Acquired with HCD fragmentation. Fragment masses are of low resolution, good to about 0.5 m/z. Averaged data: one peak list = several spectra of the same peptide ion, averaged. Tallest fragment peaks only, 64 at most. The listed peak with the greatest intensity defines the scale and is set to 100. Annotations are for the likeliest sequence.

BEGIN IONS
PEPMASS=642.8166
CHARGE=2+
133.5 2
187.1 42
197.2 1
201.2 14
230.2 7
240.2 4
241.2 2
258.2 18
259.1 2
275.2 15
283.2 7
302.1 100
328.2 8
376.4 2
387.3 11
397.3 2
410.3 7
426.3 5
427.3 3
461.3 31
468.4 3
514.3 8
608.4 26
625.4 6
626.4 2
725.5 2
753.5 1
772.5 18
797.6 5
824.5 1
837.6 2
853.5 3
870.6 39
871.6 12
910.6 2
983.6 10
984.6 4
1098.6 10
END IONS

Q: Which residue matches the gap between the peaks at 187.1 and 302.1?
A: For a gap of 115.0, the match is aspartate (D), with residue mass 115.0.

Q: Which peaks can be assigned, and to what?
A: 275.2 -> y2 +QK; 461.3 -> y3 +W; 608.4 -> y4 +F; 870.6 -> y6 +VY; 983.6 -> y7 +L; 1098.6 -> y8 +D; 187.1 -> b2 +DA; 302.1 -> b3 +D; 514.3 -> b5 +LV; 824.5 -> b7 +YF; 258.2 -> y2-NH3; 753.5 -> y5-H2O; 853.5 -> y6-NH3; 397.3 -> b4-H2O; 387.3 -> a4; 871.6 -> y6 isotope; 984.6 -> y7 isotope

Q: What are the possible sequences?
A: DADLVYFWQK, probability 99%

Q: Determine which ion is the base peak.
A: m/z 302.1, ion b3, the first 3 residues (DAD), charge 1+.